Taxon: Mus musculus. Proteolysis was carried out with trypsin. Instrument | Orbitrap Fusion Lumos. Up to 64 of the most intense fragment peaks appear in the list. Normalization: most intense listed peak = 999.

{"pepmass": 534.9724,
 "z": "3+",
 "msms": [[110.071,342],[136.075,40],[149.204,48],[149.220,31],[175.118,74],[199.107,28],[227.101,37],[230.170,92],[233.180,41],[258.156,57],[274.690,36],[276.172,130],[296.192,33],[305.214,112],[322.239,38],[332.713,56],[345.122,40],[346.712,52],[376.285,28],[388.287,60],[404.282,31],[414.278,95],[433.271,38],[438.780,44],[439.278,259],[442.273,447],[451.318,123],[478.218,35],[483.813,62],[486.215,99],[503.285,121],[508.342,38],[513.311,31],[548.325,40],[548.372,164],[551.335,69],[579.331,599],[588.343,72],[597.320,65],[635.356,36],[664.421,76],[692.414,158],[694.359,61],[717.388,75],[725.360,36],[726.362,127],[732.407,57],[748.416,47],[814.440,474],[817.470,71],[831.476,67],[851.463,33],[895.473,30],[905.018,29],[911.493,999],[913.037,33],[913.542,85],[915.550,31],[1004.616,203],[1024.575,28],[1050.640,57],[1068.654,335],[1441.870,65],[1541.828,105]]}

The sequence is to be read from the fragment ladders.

The 3+ precursor ion, m/z 534.9724, has neutral mass 1601.895 Da.

y series read C-terminus first; origin at water plus a proton (19.018):
y1 175.118: +156.100 = R
y ion 588.343: +413.225 = an unread stretch
y ion 717.388: +129.045 = E
y ion 814.440: +97.052 = P
y ion 911.493: +97.053 = P
y ion 1024.575: +113.082 = L/I
Subtract the last y ion from the whole peptide (MH+): 578.33 = perhaps H + H, after taking off the terminal +304.21

The b ladder begins at 1.007 (a proton) and is read from the N-terminus:
b1 442.273: +441.266 = H with the terminal +304.21
b2 579.331: +137.058 = H
b3 692.414: +113.083 = L/I

Combined: (tmtpro)-HHLPPE<gap 413.225>R. These steps give only the mass of each gap. Read L as L or I.

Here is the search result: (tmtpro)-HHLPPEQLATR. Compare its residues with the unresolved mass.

The gap of 413.225 is QLAT, calculated 413.227.
Peptide mass: 1601.896 Da (calculated).

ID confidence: 0.99
Labelled peaks: immonium H 110.071 | y1 175.118 | internal PE-CO 199.107 | internal PE 227.101 | y2-H2O 258.156 | cleaved tag 305.214 | b3 2+ 346.712 | a1 414.278 | b1 442.273 | a2 551.335 | b2 579.331 | y5 588.343 | a3 664.421 | b3 692.414 | y6 717.388 | y7 814.440 | y8 911.493 | y9 1024.575